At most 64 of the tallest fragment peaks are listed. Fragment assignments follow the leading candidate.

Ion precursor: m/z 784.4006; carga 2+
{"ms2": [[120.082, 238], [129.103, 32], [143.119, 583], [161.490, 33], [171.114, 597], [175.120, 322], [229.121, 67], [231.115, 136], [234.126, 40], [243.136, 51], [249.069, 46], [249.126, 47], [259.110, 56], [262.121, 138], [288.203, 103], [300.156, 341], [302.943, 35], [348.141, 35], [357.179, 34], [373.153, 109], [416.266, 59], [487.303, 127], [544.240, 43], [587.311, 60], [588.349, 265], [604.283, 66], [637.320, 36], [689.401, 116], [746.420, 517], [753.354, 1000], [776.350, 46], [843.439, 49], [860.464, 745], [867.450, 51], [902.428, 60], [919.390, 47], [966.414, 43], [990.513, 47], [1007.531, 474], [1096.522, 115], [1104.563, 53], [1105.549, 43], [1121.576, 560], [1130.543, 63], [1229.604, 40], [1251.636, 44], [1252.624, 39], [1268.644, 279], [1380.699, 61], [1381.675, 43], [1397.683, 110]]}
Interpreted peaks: y1 +R = 175.120 | y2 +L = 288.203 | y3 +Q = 416.266 | y4 +A = 487.303 | y5 +T = 588.349 | y6 +T = 689.401 | y7 +G = 746.420 | y8 +N = 860.464 | y9 +F = 1007.531 | y10 +N = 1121.576 | y11 +F = 1268.644 | y12 +E = 1397.683 | b2 +AV = 171.114 | b3 +E = 300.156 | y8-NH3 = 843.439 | y9-NH3 = 990.513 | b5-NH3 = 544.240 | a2 = 143.119 | int(VE) = 229.121 | int(FN-CO) = 234.126 | int(FN) = 262.121 | imm. F = 120.082
Peptide call: AVEFNFNGTTAQLR (confident, 99%)
Precursor error: +4.8 ppm | Bonds covered: 12 of 13 | Organism: Arabidopsis thaliana | Residues whose order the peaks leave open: A1-V2

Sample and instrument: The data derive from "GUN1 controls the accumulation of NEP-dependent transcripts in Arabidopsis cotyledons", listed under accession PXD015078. The sample was sourced from Arabidopsis thaliana. Recorded for this sample: strain: Col-0; genotype: wild type; material: seedlings (cotyledons); treatment: lincomycin; time: 6 days after sowing; extract: soluble protein fraction. The digestion used trypsin. Tandem mass spectra were obtained on Q Exactive.